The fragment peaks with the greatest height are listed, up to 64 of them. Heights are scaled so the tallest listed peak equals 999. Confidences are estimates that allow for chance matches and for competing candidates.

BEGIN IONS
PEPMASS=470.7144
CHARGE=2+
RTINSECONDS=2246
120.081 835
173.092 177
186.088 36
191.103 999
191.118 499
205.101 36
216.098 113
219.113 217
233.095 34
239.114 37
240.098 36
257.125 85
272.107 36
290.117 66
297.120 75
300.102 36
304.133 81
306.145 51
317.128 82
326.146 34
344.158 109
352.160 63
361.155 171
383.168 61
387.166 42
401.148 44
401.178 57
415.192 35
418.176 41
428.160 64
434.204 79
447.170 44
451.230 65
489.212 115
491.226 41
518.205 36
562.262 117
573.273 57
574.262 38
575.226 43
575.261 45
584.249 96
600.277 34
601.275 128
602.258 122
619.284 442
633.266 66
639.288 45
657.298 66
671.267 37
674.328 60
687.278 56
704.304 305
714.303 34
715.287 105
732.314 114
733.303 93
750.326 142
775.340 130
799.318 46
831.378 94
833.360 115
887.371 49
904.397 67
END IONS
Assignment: FASQQGMTA - very strong, 99%
Mods: none; Elemental formula: C39H61N11O14S; Monoisotopic mass: 939.4120 Da; Mass error: +2.4 ppm; Intensity explained: 77%; Bonds covered: 6 of 8; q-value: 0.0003; Measured neutral mass: 939.414 Da; Order not fixed by the main ion series: F1-A2, T8-A9
Explained peaks: 191.103 [y2], 120.081 [imm. F], 191.118 [a2], 619.284 [b6], 704.304 [y7-H2O], 219.113 [b2], 173.092 [y2-H2O], 361.155 [y4-H2O], 750.326 [b7], 775.340 [y8-H2O], 601.275 [b6-H2O], 602.258 [b6-NH3], 562.262 [b5], 489.212 [y5-H2O], 833.360 [b8-H2O], 732.314 [b7-H2O], 216.098 [SQ internal], 344.158 [SQQ internal], 733.303 [b7-NH3], 257.125 [QQ internal], 317.128 [QGM internal], 304.133 [y3-H2O], 434.204 [b4], 290.117 [GMT internal], 401.178 [SQQG internal], 306.145 [b3], 418.176 [QGMT internal], 205.101 [MT-CO internal], 186.088 [QG internal], 272.107 [GMT-H2O internal], 415.192 [ASQQ internal], 233.095 [MT internal], 326.146 [SQQ-H2O internal]

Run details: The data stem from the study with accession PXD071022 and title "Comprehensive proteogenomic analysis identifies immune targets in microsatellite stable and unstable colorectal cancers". Organism: Homo sapiens. Sample details: material: primary tumor tissue (large intestine); clinical group: colorectal adenocarcinoma; extract: HLA class I peptides (W6/32 immunoprecipitation). The peptides were measured without protease digestion. MS used: Orbitrap Ascend.